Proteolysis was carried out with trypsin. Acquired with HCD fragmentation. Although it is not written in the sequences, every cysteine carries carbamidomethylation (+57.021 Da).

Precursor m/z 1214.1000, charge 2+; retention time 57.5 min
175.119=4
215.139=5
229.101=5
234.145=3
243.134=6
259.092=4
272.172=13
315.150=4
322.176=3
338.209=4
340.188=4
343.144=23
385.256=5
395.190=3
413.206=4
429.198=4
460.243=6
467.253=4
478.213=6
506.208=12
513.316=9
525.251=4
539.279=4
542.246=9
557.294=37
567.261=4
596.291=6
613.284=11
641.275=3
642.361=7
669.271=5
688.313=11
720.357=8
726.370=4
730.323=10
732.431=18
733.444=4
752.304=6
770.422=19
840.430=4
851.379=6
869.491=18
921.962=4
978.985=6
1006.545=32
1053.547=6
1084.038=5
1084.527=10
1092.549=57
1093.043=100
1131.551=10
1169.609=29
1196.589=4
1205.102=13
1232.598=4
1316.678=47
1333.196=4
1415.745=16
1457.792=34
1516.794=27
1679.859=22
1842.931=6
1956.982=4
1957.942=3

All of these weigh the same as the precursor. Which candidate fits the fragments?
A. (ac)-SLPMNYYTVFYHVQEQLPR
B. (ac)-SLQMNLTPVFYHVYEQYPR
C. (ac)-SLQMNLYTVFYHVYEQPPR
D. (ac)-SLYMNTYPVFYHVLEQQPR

A - (ac)-SLPMNYYTVFYHVQEQLPR. How many b and y ions does each candidate match? 21 for A, 4 for B, 5 for C and 10 for D.

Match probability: 99%
Ion assignments: y1 at 175.119, a2 at 215.139, int. PM at 229.101, b2 at 243.134, y2 at 272.172, b3-H2O at 322.176, b3 at 340.188, int. PMN at 343.144, y3 at 385.256, int. PMNY at 506.208, y4 at 513.316, b5-H2O at 567.261, y5 at 642.361, int. PMNYY at 669.271, b6-H2O at 730.323, y6 at 770.422, y13 2+ at 840.430, y7 at 869.491, y14 2+ at 921.962, y15 2+ at 978.985, y8 at 1006.545, y17-H2O 2+ at 1084.038, y17-NH3 2+ at 1084.527, y17 2+ at 1093.043, y9 at 1169.609, precursor-H2O 2+ at 1205.102, y10 at 1316.678, y11 at 1415.745, y12 at 1516.794, y13 at 1679.859, y14 at 1842.931, y15 at 1956.982